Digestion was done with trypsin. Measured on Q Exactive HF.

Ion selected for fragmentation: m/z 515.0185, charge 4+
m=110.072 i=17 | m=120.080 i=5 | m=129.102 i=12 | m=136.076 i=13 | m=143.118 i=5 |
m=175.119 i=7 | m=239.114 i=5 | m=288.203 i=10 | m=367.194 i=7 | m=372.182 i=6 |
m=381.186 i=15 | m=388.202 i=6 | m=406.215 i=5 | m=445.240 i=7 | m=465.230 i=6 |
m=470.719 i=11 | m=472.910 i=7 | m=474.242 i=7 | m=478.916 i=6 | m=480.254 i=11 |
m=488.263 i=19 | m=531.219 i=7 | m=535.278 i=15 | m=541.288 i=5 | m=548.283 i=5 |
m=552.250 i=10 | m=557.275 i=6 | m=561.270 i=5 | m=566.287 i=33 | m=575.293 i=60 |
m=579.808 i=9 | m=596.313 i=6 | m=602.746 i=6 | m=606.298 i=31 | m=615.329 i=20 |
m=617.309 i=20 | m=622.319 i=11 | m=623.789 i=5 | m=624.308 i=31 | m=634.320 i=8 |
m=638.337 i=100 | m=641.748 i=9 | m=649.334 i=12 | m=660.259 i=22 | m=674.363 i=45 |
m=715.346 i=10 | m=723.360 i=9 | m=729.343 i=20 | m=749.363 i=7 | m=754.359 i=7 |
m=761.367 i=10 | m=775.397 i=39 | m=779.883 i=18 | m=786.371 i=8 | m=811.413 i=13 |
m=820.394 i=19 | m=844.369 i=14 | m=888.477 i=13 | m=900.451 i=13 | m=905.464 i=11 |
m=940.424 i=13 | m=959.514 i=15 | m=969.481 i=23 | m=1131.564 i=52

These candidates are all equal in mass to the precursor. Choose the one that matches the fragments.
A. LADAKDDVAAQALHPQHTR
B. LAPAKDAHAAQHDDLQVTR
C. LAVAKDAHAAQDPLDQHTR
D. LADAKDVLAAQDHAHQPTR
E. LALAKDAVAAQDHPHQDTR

Result: A, LADAKDDVAAQALHPQHTR. The matched b and y ions number 11 for A, 1 for B, 3 for C, 3 for D and 2 for E.

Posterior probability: 0.99
Peaks accounted for: immonium H 110.072, y1 175.119, y6^2 388.202, y9-H2O^2 535.278, y4 541.288, y10^2 579.808, b6-H2O 596.313, y11^2 615.329, y5 638.337, b7 729.343, y6 775.397, y14^2 779.883, y7 888.477, y8 959.514